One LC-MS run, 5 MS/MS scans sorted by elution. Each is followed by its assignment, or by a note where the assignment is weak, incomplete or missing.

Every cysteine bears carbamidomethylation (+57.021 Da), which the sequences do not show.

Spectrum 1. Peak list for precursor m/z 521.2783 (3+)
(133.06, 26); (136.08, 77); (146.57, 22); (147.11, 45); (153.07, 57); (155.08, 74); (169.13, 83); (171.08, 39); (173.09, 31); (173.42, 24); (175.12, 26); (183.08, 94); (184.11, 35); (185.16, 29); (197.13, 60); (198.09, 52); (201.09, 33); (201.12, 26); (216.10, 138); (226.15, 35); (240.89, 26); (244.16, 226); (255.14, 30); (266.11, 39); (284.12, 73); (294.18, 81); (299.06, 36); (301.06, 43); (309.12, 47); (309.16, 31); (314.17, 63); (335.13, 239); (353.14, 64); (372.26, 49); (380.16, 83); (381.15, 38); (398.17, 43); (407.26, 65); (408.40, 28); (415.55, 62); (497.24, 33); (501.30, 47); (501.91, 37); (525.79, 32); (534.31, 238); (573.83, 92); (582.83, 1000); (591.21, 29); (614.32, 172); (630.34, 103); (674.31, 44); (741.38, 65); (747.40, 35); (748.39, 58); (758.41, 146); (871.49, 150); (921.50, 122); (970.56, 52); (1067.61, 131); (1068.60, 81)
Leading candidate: (-18.01)-EATNPPVIQEEKPK
Match probability: 0.65
Assigned peaks: 147.11 (y1); 155.08 (a2); 169.13 (internal PV-28); 173.09 (internal AT); 183.08 (b2); 197.13 (internal PV); 198.09 (internal TN-18); 216.10 (internal TN); 226.15 (y2-18); 244.16 (y2); 266.11 (b3-18); 284.12 (b3); 294.18 (internal PPV); 309.16 (internal NPP); 372.26 (y3); 380.16 (b4-18); 398.17 (b4); 407.26 (internal PPVI); 501.30 (y4); 525.79 (y9-17^2); 534.31 (y9^2); 573.83 (y10-18^2); 582.83 (y10^2); 630.34 (y5); 674.31 (b7-17); 741.38 (y6-17); 758.41 (y6); 871.49 (y7); 970.56 (y8); 1067.61 (y9)

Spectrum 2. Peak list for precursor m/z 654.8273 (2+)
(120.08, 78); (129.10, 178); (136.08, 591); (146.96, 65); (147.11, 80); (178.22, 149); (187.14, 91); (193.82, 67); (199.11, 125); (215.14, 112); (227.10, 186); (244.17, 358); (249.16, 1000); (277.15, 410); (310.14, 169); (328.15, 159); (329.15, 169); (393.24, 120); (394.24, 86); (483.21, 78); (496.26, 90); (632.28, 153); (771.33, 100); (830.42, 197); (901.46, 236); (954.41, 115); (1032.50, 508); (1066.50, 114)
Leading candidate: YIMAGTVDDVPK
Match probability: 0.90
Modifications: none; Monoisotopic mass: 1307.6431 Da; Matched intensity: 62%; Cleavages seen: 5 of 11
Assigned peaks: 129.10 (y1-18); 136.08 (imm. Y); 147.11 (y1); 244.17 (y2); 249.16 (a2); 277.15 (b2); 830.42 (y8); 901.46 (y9); 1032.50 (y10)

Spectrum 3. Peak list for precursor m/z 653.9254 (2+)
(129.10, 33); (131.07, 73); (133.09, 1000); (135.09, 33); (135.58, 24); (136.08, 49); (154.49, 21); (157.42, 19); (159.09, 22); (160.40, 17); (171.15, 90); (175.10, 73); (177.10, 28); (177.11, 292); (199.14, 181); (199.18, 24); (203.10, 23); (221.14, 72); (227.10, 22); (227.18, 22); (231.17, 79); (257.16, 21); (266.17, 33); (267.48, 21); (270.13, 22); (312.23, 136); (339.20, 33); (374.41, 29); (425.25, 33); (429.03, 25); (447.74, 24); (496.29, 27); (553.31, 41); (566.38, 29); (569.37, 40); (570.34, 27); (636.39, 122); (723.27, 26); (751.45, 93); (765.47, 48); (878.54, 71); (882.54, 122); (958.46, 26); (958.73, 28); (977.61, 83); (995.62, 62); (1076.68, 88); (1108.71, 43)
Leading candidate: VVIIGAGKPAAVVL
Match probability: 0.90
Modifications: none; Monoisotopic mass: 1305.8384 Da; Matched intensity: 27%; Cleavages seen: 6 of 13
Assigned peaks: 171.15 (a2); 199.14 (b2); 231.17 (y2); 312.23 (b3); 339.20 (internal PAAV); 569.37 (y6); 882.54 (y10); 977.61 (b11); 995.62 (y11); 1076.68 (b12); 1108.71 (y12)

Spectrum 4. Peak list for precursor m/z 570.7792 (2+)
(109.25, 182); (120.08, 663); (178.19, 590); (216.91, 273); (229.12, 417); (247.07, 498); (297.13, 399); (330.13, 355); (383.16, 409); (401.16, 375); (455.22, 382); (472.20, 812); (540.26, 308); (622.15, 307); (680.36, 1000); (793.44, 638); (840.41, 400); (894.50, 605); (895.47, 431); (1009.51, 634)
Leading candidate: MDTLNIFMR
Match probability: 0.99
Modifications: none; Monoisotopic mass: 1139.5467 Da; Matched intensity: 42%; Cleavages seen: 4 of 8
Assigned peaks: 120.08 (imm. F); 247.07 (b2); 680.36 (y5); 793.44 (y6); 894.50 (y7); 1009.51 (y8)

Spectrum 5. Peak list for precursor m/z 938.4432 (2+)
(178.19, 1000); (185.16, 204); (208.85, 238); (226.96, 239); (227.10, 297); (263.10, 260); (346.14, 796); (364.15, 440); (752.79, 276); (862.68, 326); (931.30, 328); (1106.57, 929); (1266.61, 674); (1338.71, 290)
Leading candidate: DFTFVCPTEIVAFSDK
Match probability: 0.90
Modifications: only the fixed ones; Monoisotopic mass: 1874.8761 Da; Matched intensity: 49%; Cleavages seen: 4 of 15
Assigned peaks: 263.10 (b2); 346.14 (b3-18); 364.15 (b3); 1106.57 (y10); 1266.61 (y11)

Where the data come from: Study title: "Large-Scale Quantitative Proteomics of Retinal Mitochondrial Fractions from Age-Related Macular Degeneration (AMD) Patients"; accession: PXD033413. Sample source (organism): Homo sapiens. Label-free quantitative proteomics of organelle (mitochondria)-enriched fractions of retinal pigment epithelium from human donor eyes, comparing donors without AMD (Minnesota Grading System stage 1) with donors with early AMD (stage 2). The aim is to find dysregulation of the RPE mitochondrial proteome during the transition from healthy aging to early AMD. enzyme=trypsin. Data acquired on Orbitrap Fusion Lumos.